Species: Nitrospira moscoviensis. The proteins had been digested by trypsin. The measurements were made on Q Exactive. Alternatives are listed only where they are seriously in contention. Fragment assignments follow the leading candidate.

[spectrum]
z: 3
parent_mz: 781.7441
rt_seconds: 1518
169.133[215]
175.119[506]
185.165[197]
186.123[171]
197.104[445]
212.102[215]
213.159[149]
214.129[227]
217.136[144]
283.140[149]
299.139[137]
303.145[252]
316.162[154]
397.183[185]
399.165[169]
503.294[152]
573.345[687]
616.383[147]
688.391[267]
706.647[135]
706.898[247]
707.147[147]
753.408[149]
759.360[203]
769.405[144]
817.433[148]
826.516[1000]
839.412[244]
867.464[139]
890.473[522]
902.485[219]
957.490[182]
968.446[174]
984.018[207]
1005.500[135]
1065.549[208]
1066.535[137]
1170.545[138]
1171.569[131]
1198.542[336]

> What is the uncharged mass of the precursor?
The value is 2342.210 Da, the product of (m/z − 1.00728) and 3.

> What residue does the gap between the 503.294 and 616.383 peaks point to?
Difference 113.089, in line with leucine or isoleucine (L/I) (residue mass 113.084).

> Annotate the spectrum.
175.119 = y1, 503.294 = y5, 616.383 = y6, 826.516 = y8, 573.345 = y10²⁺, 688.391 = y12²⁺, 817.433 = y14²⁺, 902.485 = y16²⁺, 984.018 = y17²⁺, 1065.549 = y18²⁺, 214.129 = b2, 839.412 = b7, 968.446 = b8, 1198.542 = b10, 759.360 = b12²⁺, 316.162 = y3-NH3, 197.104 = b2-NH3, 1170.545 = a10

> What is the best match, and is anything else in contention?
GRYYAVEETEYRPLIAVTGR [high, 99%]

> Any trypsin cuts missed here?
Total missed: 1 (after R2).

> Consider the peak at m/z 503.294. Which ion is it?
The ion observed at m/z 503.294 is y5. It represents the last 5 residues (AVTGR), charge 1+.

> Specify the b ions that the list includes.
b2, b7, b8, b10 and b12.

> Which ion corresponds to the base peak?
The peak at m/z 826.516 belongs to y8, i.e. the last 8 residues (PLIAVTGR), charge 1+.